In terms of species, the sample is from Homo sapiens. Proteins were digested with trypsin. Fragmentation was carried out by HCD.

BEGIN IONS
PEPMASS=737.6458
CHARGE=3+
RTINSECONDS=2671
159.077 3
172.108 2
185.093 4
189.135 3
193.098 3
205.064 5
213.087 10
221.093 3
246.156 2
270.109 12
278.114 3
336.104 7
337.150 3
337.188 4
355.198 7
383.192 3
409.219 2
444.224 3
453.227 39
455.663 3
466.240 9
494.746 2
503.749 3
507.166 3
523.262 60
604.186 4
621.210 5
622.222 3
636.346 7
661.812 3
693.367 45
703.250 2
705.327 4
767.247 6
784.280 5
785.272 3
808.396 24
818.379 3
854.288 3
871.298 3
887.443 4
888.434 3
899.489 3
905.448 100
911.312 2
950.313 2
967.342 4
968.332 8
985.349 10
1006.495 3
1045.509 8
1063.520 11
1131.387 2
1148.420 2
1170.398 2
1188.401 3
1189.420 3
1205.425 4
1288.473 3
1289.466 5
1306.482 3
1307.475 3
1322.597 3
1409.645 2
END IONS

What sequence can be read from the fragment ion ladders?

The uncharged mass of the precursor at m/z 737.6458 (3+) is 2209.916 Da.

The y ions, taken from the C-terminus, build up from water plus a proton (19.018):
y ion 189.135: +170.117 = perhaps A + V, or G + L/I (order unknown)
y ion 246.156: +57.021 = G
y ion 409.219: +163.063 = Y
y ion 466.240: +57.021 = G
y ion 523.262: +57.022 = G
y ion 636.346: +113.084 = L/I
y ion 693.367: +57.021 = G
y ion 808.396: +115.029 = D
y ion 905.448: +97.052 = P
y ion 1006.495: +101.047 = T
y ion 1063.520: +57.025 = G
Between the last y ion and the whole peptide (MH+): 1147.40 = an unread stretch

The b series goes from the N-terminus, and its starting value is a proton (1.007):
b2 205.064: +204.057 = perhaps G + M(+15.99) (order unknown)
b3 336.104: +131.040 = M
b5 507.166: +171.062 = perhaps G + N (order unknown)
b6 621.210: +114.044 = N
b7 784.280: +163.070 = Y
b8 871.298: +87.018 = S
b ion 985.349: +114.051 = perhaps N, or G + G
b ion 1148.420: +163.071 = Y
b ion 1205.425: +57.005 = G
b ion 1306.482: +101.057 = T

So far the sequence reads [204.057]M[171.062]NYS[114.051]YGTPDGLGGYG[170.117], with masses in place of the unread parts. Leu and Ile weigh the same, so both are written L.

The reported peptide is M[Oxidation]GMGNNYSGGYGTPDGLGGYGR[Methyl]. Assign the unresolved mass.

The gap of 204.057 is M[Oxidation]G, calculated 204.057.
The gap of 171.062 is GN, calculated 171.064.
The gap of 114.051 is GG, calculated 114.043.
The gap of 170.117 is R[Methyl], calculated 170.117.
Calculated mass 2209.916 Da; observed 2209.916 Da.

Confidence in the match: 85%
Runners-up: MGM[Oxidation]GNNYSGGYGTPDGLGGYGR[Methyl] (10%)
Matched peaks under the best match:
| m/z | ion |
|---|---|
| 189.135 | y(1) |
| 246.156 | y(2) |
| 409.219 | y(3) |
| 466.240 | y(4) |
| 523.262 | y(5) |
| 636.346 | y(6) |
| 693.367 | y(7) |
| 808.396 | y(8) |
| 905.448 | y(9) |
| 453.227 | y(9)^2 |
| 1006.495 | y(10) |
| 503.749 | y(10)^2 |
| 1063.520 | y(11) |
| 205.064 | b(2) |
| 336.104 | b(3) |
| 507.166 | b(5) |
| 621.210 | b(6) |
| 784.280 | b(7) |
| 871.298 | b(8) |
| 985.349 | b(10) |
| 1148.420 | b(11) |
| 1205.425 | b(12) |
| 1306.482 | b(13) |
| 172.108 | y(1)-17 |
| 887.443 | y(9)-18 |
| 444.224 | y(9)-18^2 |
| 494.746 | y(10)-18^2 |
| 1045.509 | y(11)-18 |
| 1322.597 | y(14)-18 |
| 661.812 | y(14)-18^2 |
| 1409.645 | y(15)-18 |
| 705.327 | y(15)-18^2 |
| 604.186 | b(6)-17 |
| 767.247 | b(7)-17 |
| 854.288 | b(8)-17 |
| 911.312 | b(9)-17 |
| 967.342 | b(10)-18 |
| 968.332 | b(10)-17 |
| 1131.387 | b(11)-17 |
| 1188.401 | b(12)-17 |
| 1288.473 | b(13)-18 |
| 1289.466 | b(13)-17 |
| 159.077 | internal GT |
| 185.093 | internal PD-28 |
| 193.098 | internal GY-28 |
| 213.087 | internal PD |
| 221.093 | internal GY |
| 270.109 | internal PDG |
| 278.114 | internal NY |
| 383.192 | internal PDGL |
| 1307.475 | b(13) iso1 |